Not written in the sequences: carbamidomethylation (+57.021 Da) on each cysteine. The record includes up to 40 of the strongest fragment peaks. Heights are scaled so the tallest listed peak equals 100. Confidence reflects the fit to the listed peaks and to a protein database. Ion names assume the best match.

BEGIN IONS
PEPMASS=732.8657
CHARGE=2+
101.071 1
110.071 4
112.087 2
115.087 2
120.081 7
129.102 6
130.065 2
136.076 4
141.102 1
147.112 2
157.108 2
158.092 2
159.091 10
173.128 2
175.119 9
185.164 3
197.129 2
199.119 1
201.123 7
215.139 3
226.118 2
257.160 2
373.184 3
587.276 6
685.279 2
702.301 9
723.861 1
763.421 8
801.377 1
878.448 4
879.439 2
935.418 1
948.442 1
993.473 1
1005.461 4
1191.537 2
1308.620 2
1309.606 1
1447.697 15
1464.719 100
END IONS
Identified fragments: nothing assigned
Assignment: unidentified
Observed mass: 1463.717 Da

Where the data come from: Organism: Saccharomycopsis capsularis. Sample conditions: strain: Y-17639; genotype: wild type; material: cells; medium: YM agar; time: 24 days; condition: sporulation. Proteolysis: trypsin. Instrument for these spectra: Q Exactive. Processing: isotope clusters collapsed and converted to charge 1; other peaks left as measured.